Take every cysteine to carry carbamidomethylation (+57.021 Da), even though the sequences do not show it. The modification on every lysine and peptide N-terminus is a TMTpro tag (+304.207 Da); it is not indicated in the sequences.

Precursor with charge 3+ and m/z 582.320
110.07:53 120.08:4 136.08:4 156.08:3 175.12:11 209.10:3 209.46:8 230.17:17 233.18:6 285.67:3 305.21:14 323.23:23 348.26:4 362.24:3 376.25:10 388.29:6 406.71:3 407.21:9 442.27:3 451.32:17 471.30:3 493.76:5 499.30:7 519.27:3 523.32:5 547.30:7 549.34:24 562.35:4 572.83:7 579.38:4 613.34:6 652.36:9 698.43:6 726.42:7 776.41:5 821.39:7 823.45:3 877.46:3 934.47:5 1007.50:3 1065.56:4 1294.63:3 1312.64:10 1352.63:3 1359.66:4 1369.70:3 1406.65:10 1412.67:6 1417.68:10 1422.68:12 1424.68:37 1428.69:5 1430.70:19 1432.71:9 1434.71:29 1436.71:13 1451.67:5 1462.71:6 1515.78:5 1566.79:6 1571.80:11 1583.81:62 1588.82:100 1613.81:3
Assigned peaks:
451.32  y1
579.38  y2
823.45  y4
547.30  y6++
1369.70  y8
376.25  b1
523.32  b2
652.36  b3
519.27  b6++
1294.63  b8
562.35  y2-NH3
348.26  a1
120.08  immonium F
305.21  cleaved tag
Best match: AFENRDEQK
Certainty: highly likely, 90%
Other candidates: none
PTMs: only the fixed ones | Theoretical neutral mass: 1743.9401 Da | Share of listed intensity explained: 13% | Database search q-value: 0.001 | Protein match: Ankyrin repeat and zinc finger domain-containing protein 1 isoform X1 (ANKZF1, A0A9F5IRK4) | Position in protein: 64-72 | Taxon: Python bivittatus

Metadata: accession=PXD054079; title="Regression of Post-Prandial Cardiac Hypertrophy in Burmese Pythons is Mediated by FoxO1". The sample was prepared from Python bivittatus. Peptides were produced with trypsin as the protease. Spectra were acquired on Q Exactive HF-X. Fragments with a clear isotope pattern were recalculated as singly charged ions.